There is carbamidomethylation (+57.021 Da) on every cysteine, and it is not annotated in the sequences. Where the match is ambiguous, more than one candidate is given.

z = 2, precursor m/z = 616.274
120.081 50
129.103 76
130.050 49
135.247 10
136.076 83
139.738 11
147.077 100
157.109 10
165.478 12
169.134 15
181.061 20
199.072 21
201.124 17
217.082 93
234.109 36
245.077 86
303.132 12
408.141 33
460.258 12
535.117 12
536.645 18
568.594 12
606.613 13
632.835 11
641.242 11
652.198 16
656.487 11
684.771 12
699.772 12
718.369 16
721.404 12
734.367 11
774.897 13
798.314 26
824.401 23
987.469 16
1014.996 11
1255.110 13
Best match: DEYMKMLSSQ (secure)
Mods: none | Chemical formula: C51H82N12O19S2 | Calculated monoisotopic mass: 1230.5261 Da | Share of listed intensity explained: 58% | Protein's organism: Trichoplusia ni | Order not fixed by the main ion series: D1-E2, M4-M6, L7-S8
Ion assignments:
  130.05 y1-NH3
  136.08 imm(Y)
  147.08 y1
  201.12 int LS
  217.08 a2
  234.11 y2
  245.08 b2
  303.13 y3-H2O
  408.14 b3
  460.26 int KMLS
  798.31 b6
  824.40 y7
  987.47 y8

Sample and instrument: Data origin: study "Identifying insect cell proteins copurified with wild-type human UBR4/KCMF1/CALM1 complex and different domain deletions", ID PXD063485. The sample was prepared from Trichoplusia ni. Sample details: strain: High Five cells; material: purified recombinant human UBR4/KCMF1/CALM1 complex with copurified insect proteins; extract: HisTrap affinity and size-exclusion purification. The protein sample was treated with Asp-N for digestion. Run on Orbitrap Exploris 480, fragmented with HCD.